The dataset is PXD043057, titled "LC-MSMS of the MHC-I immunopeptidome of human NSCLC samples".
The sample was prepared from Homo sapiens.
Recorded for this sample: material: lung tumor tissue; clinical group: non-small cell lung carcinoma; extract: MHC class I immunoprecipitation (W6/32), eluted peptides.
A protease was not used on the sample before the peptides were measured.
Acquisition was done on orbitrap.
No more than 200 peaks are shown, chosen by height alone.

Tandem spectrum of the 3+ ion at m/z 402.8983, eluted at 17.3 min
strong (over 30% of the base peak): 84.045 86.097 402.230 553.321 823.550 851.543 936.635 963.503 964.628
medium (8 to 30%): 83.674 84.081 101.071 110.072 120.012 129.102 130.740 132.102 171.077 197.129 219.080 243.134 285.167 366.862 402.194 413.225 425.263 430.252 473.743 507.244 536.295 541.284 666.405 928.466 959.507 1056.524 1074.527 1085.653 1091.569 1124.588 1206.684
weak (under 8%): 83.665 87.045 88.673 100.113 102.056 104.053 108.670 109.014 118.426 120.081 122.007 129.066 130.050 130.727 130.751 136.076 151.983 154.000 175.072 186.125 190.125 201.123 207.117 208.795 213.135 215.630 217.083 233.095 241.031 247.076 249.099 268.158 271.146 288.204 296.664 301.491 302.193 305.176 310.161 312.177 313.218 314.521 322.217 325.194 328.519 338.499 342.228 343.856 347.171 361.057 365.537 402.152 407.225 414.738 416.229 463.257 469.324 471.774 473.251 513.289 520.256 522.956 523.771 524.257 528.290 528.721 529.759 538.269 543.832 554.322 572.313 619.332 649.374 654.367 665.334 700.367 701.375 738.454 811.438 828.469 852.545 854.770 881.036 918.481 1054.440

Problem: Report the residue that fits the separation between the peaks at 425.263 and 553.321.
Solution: Peak-to-peak difference 128.058; matches glutamine (Q), residue mass 128.059.

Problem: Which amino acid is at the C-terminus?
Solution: The residue is leucine or isoleucine (L/I).

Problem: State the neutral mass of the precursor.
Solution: Using (m/z − 1.00728) × 3, the mass is 1205.673 Da.

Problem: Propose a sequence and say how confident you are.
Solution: RQQQLQHRL (prob. 0.85); else RQQQIQHRL (prob. 0.15)

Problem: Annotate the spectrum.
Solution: 132.10 -> y1, 288.20 -> y2, 425.26 -> y3, 213.14 -> y3 2+, 553.32 -> y4, 666.41 -> y5, 285.17 -> b2, 413.23 -> b3, 207.12 -> b3 2+, 541.28 -> b4, 271.15 -> b4 2+, 654.37 -> b5, 536.30 -> y4-NH3, 649.37 -> y5-NH3, 325.19 -> y5-NH3 2+, 524.26 -> b4-NH3, 513.29 -> a4, 1206.68 -> p, 84.05 -> immonium Q-NH3, 86.10 -> immonium L/I, 101.07 -> immonium Q, 110.07 -> immonium H, 554.32 -> y4 iso1

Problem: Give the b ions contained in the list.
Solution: b2, b3, b4 and b5.

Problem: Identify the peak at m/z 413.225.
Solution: Peak at m/z 413.225, assigned b3: the first 3 residues (RQQ), charge 1+.

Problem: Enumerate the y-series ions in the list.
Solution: y1, y2, y3, y4 and y5.

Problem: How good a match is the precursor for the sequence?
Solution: Theory gives m/z 402.8987; the error is then -0.9 ppm.